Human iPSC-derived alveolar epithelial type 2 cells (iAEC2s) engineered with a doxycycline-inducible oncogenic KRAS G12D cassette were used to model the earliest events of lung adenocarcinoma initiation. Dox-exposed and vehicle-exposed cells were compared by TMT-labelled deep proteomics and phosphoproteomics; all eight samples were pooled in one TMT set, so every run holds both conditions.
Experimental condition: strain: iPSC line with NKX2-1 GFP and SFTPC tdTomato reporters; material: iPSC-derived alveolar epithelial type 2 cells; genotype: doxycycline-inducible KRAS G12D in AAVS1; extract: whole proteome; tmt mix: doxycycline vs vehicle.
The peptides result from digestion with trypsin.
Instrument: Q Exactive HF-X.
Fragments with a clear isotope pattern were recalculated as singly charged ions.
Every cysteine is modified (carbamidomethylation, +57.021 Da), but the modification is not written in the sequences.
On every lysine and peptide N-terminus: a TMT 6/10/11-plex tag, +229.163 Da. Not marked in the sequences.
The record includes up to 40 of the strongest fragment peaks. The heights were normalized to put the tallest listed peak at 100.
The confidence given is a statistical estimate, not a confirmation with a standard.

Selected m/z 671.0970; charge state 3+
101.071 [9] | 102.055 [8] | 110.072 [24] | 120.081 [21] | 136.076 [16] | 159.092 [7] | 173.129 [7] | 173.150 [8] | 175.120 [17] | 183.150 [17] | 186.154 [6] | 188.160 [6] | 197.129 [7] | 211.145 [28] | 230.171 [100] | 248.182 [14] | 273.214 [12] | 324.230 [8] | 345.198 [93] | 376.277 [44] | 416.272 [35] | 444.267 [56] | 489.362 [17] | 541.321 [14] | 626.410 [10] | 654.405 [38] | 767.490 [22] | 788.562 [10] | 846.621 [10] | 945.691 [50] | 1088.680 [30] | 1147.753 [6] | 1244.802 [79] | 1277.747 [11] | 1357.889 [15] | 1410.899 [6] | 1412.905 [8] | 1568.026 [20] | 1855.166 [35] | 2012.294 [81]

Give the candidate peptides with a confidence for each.
DVPLLPSDVKLK
Certainty: high, 99%

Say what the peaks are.
whole tag = 230.171, b(1) = 345.198, y(7) = 1244.802, b(2) = 444.267, y(4) = 945.691, y(1) = 376.277, b(4) = 654.405, a(2) = 416.272, internal PL = 211.145, b(5) = 767.490, y(10) = 1568.026, internal PL-28 = 183.150, y(2) = 489.362, y(8) = 1357.889, b(3) = 541.321, a(4) = 626.410, y(3) = 846.621, internal PLL = 324.230, internal VP = 197.129, y(6) = 1147.753

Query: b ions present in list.
b1, b2, b3, b4 and b5.

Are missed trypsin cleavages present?
Yes: after K10 (1 in all).